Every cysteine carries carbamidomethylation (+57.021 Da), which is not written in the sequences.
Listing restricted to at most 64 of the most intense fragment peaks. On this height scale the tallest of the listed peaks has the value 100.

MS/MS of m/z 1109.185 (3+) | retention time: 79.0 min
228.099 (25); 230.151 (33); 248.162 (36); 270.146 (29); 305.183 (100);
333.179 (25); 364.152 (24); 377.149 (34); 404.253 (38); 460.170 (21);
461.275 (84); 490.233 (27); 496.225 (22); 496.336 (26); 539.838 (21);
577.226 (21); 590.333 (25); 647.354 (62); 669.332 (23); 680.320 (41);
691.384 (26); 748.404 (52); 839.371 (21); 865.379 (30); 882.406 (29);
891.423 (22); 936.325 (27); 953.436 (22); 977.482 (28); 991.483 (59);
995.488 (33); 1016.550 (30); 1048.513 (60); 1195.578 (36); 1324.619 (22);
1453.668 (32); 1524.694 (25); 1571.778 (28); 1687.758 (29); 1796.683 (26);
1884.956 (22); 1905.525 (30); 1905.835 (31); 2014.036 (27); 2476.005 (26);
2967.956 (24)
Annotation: no ion series assigned
Proposed sequence: not identified

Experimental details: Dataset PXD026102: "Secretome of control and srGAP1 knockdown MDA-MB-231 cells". organism=Homo sapiens. Sample details: strain: MDA-MB-231; material: conditioned medium (secretome); health: breast cancer; time: 48 h conditioning. Proteolysis was carried out with trypsin. MS used: Q Exactive HF.